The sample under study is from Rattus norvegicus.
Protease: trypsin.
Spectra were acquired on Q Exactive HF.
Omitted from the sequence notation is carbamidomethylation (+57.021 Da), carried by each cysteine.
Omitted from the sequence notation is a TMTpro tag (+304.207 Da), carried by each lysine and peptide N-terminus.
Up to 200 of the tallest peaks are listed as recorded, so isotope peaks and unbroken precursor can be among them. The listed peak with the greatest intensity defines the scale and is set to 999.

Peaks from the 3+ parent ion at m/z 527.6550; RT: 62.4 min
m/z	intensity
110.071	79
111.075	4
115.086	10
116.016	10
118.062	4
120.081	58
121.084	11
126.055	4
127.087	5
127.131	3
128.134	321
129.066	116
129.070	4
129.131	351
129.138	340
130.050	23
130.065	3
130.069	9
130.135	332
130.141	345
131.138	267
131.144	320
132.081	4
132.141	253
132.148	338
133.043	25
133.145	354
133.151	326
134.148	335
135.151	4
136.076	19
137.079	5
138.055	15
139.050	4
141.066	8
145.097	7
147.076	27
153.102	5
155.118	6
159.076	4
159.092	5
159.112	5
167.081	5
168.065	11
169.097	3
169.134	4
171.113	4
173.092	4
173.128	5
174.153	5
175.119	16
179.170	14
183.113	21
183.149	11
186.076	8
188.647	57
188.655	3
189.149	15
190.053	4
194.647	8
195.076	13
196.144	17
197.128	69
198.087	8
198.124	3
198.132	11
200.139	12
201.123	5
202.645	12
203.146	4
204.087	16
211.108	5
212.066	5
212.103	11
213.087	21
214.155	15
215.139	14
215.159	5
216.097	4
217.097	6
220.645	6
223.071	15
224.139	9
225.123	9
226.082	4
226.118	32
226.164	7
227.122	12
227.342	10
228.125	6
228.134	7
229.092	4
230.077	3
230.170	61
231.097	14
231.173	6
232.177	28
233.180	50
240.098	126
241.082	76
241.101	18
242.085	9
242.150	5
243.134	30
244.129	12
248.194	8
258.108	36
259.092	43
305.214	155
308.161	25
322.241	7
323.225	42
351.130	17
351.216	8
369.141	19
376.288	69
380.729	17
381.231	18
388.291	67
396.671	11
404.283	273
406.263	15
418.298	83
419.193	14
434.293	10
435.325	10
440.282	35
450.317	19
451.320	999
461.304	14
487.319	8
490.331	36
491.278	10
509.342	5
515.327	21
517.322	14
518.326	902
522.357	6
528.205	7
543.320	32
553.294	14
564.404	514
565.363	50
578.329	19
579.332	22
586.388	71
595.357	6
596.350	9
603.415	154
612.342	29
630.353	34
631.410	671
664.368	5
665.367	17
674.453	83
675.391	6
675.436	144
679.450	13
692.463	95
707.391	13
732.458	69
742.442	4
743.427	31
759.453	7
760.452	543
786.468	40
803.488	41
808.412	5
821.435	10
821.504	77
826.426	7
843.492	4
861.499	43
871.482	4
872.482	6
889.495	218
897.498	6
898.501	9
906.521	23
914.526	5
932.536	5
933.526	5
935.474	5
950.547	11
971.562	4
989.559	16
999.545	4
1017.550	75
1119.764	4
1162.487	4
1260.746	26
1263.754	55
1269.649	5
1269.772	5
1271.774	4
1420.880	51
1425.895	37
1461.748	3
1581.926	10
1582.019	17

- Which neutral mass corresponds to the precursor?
  The m/z less the proton mass (1.00728), all multiplied by 3, is 1579.943 Da.

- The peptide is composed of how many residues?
  8 amino acid residues.

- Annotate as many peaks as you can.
  m/z 451.32: y1
m/z 226.16: y1++
m/z 564.40: y2
m/z 692.46: y3
m/z 821.50: y4
m/z 950.55: y5
m/z 404.28: b1
m/z 518.33: b2
m/z 631.41: b3
m/z 760.45: b4
m/z 889.50: b5
m/z 1017.55: b6
m/z 434.29: y1-NH3
m/z 674.45: y3-H2O
m/z 675.44: y3-NH3
m/z 803.49: y4-H2O
m/z 932.54: y5-H2O
m/z 933.53: y5-NH3
m/z 742.44: b4-H2O
m/z 743.43: b4-NH3
m/z 871.48: b5-H2O
m/z 999.55: b6-H2O
m/z 376.29: a1
m/z 490.33: a2
m/z 603.42: a3
m/z 732.46: a4
m/z 861.50: a5
m/z 989.56: a6
m/z 200.14: internal NL-CO
m/z 214.16: internal QL-CO
m/z 215.14: internal LE-CO
m/z 225.12: internal LE-H2O
m/z 228.13: internal NL
m/z 231.10: internal EE-CO
m/z 240.10: internal EQ-H2O
m/z 241.08: internal EE-H2O
m/z 242.15: internal QL
m/z 243.13: internal LE
m/z 258.11: internal EQ
m/z 259.09: internal EE
m/z 305.21: cleaved tag
m/z 127.13: reporter
m/z 128.13: reporter
m/z 129.13: reporter
m/z 129.14: reporter
m/z 130.14: reporter
m/z 130.14: reporter
m/z 131.14: reporter
m/z 131.14: reporter
m/z 132.14: reporter
m/z 132.15: reporter
m/z 133.15: reporter
m/z 133.15: reporter
m/z 134.15: reporter
m/z 135.15: reporter
m/z 215.16: internal QL-CO 13C
m/z 241.10: internal EQ-H2O 13C
m/z 242.09: internal EE-H2O 13C

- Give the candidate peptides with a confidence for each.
  1) VNLEEQLK (confidence 0.99)